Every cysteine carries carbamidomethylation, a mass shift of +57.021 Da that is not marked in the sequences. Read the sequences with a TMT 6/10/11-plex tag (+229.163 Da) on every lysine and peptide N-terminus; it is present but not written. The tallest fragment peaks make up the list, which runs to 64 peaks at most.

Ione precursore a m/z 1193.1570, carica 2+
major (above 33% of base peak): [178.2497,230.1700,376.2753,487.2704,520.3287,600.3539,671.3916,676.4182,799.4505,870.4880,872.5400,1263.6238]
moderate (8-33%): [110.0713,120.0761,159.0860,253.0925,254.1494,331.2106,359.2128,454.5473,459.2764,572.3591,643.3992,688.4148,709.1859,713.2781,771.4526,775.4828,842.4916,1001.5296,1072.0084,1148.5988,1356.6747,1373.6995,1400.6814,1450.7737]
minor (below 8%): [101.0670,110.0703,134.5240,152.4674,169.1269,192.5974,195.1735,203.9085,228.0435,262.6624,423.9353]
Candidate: EQLAQAMFDHIPVGVGSK
Certainty: secure, 99%
Modified residues: only the fixed ones
Calculated monoisotopic mass: 2384.2928 Da
Cleavages seen: 15 of 17
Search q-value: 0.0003
Protein match: RNA-splicing ligase RtcB homolog (RTCB, Q9Y3I0)
Protein positions: 141-158
Precursor neutral mass: 2384.299 Da
Fragment annotation: 110.07 [Imm-H], 230.17 [whole tag], 253.09 [internal DH], 254.15 [internal PVG], 359.21 [b1], 376.28 [y1], 459.28 [a2], 487.27 [b2], 520.33 [y3], 572.36 [a3], 600.35 [b3], 643.40 [a4], 671.39 [b4], 676.42 [y5], 771.45 [a5], 775.48 [y6], 799.45 [b5], 842.49 [a6], 870.49 [b6], 872.54 [y7], 1001.53 [b7], 1148.60 [b8], 1263.62 [b9], 1400.68 [b10]

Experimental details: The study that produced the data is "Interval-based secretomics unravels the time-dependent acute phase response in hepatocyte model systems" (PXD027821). The origin of the sample is Homo sapiens. Sample details: material: secretome (cell culture supernatant). The protease used was trypsin. The mass spectrometer was Q Exactive.